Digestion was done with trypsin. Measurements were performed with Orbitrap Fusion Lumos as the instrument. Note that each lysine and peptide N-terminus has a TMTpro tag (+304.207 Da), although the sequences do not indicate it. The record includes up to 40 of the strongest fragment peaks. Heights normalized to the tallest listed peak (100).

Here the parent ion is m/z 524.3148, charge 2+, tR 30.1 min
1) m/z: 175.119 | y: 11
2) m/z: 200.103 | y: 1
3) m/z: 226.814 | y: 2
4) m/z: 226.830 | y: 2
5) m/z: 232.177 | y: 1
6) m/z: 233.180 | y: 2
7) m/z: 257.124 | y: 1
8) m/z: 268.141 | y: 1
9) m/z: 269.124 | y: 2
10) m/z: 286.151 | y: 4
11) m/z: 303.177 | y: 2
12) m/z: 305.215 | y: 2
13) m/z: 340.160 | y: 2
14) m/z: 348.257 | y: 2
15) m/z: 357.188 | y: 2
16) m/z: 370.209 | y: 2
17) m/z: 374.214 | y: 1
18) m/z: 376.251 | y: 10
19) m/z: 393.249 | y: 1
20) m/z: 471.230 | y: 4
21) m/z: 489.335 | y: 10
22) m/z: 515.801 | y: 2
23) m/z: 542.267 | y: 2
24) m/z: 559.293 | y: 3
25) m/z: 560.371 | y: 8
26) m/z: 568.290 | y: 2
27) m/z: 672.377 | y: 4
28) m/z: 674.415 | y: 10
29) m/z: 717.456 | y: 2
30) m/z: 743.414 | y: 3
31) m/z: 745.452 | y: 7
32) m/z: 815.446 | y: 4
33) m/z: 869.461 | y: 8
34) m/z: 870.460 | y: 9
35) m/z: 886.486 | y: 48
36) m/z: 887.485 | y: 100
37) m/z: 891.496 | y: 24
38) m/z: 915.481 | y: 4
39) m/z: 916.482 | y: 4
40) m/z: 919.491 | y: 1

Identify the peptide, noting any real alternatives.
AIANAQR
Probability: 99%
Not ruled out: none found

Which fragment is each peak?
- 175.119: y1
- 674.415: b4
- 489.335: b2
- 376.251: b1
- 560.371: b3
- 745.452: b5
- 672.377: y6
- 286.151: y2-NH3
- 471.230: y4-NH3
- 559.293: y5
- 357.188: y3-NH3
- 542.267: y5-NH3
- 348.257: a1
- 717.456: a5
- 303.177: y2
- 305.215: cleaved tag
- 515.801: p-NH3 2+
- 370.209: int. IANA
- 374.214: y3
- 257.124: int. ANA